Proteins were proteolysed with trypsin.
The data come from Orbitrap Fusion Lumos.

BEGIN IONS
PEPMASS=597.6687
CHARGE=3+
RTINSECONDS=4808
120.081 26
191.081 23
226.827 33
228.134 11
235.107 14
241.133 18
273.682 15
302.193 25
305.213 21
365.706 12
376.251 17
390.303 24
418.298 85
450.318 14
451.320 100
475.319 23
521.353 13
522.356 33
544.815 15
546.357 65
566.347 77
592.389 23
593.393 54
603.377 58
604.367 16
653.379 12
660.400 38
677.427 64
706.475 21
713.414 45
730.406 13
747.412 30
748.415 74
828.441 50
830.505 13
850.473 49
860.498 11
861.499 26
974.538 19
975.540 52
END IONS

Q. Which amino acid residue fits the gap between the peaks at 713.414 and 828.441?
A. Measured gap 115.027 versus residue mass 115.027: a match to aspartate (D).

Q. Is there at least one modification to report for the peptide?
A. Yes, list a TMTpro tag on the N-terminus, oxidation to kynurenine on W5 and a TMTpro tag on K10.

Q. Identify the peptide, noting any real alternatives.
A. [+304.2071]-IQGGW[+3.9949]LDFDK[+304.2071] (0.90)

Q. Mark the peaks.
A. 120.081 immonium F, 305.213 cleaved tag, 390.303 a1, 418.298 b1, 451.320 y1, 546.357 b2, 566.347 y2, 603.377 b3, 660.400 b4, 713.414 y3, 828.441 y4, 850.473 b5

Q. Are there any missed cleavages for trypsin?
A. There are none.

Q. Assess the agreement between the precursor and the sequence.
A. Theoretical m/z 597.6693; mass error -1.0 ppm.

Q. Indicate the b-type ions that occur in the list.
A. b1, b2, b3, b4 and b5.